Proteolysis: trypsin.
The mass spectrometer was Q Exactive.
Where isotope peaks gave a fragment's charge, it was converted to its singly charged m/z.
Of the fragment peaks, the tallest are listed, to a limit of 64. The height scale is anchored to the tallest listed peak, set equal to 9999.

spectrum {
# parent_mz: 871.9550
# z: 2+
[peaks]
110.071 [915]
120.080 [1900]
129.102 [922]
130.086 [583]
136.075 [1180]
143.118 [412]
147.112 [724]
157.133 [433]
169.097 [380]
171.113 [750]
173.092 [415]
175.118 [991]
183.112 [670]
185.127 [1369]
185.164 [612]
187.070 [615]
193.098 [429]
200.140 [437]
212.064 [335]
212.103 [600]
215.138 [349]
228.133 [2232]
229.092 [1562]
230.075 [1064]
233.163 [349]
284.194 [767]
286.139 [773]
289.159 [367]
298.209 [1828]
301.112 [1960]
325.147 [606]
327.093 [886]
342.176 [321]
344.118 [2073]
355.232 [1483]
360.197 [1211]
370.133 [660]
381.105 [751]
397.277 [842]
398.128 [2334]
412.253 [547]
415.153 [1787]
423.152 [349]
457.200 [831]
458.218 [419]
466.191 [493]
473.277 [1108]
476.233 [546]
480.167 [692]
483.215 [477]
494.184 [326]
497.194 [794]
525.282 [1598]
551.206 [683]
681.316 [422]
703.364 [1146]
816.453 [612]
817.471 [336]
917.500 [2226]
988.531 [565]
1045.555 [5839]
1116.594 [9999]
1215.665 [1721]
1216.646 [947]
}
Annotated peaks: y1 at 175.118, y2 at 289.159, y3 at 360.197, y4 at 473.277, y6 at 703.364, y7 at 816.453, y8 at 917.500, y9 at 988.531, y10 at 1045.555, y11 at 1116.594, y12 at 1215.665, b2 at 228.133, b3 at 342.176, b4 at 457.200, b3-NH3 at 325.147, b7-NH3 at 681.316, a2 at 200.140, int AV-CO at 143.118, int LA-CO at 157.133, int AV at 171.113, int AT at 173.092, int LA at 185.127, int DA at 187.070, int TI at 215.138, int NN at 229.092, int ND at 230.075, int DAV at 286.139, int NDA at 301.112, int NND at 344.118, int NNDA at 415.153
Shortlist:
  INNDAVAGATITELANR, confident, 99%
Formula: C72H123N23O27; Mass error: -0.2 ppm; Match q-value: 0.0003; Stretches of unproven order: I1-N2, T12-E13